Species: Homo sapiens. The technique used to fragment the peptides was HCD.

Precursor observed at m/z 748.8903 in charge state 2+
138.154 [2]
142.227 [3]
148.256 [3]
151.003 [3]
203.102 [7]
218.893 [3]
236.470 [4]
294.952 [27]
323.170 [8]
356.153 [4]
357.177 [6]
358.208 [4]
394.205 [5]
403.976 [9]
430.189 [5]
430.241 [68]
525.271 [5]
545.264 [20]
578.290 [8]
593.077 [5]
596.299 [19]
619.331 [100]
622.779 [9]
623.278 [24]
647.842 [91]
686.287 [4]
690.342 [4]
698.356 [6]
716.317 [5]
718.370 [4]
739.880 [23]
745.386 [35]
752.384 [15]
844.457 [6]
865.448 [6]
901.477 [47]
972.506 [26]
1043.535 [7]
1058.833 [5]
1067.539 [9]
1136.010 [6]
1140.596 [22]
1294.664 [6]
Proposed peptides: {"TTGPPAAGVSLDPSAR": "almost certain, 99%"}
PTMs: none | Chemical formula: C63H105N19O23 | Error: +2.0 ppm | Matched intensity: 79% | Bonds covered: 11 of 15 | Source protein: Rabenosyn-5 (RBSN, Q9H1K0) | Position in protein: 641-656 | Stretches of unproven order: S10-L11, P13-R16
Marked peaks: 203.102 = b2, 323.170 = internal GPPA, 357.177 = b4, 394.205 = internal PPAAG, 430.241 = y4, 525.271 = b6, 545.264 = y5, 578.290 = b7-H2O, 596.299 = b7, 619.331 = y13²⁺, 647.842 = y14²⁺, 698.356 = y15²⁺, 739.880 = precursor-H2O²⁺, 745.386 = y7, 752.384 = b9, 844.457 = y8, 901.477 = y9, 972.506 = y10, 1043.535 = y11, 1067.539 = b12, 1140.596 = y12, 1294.664 = y14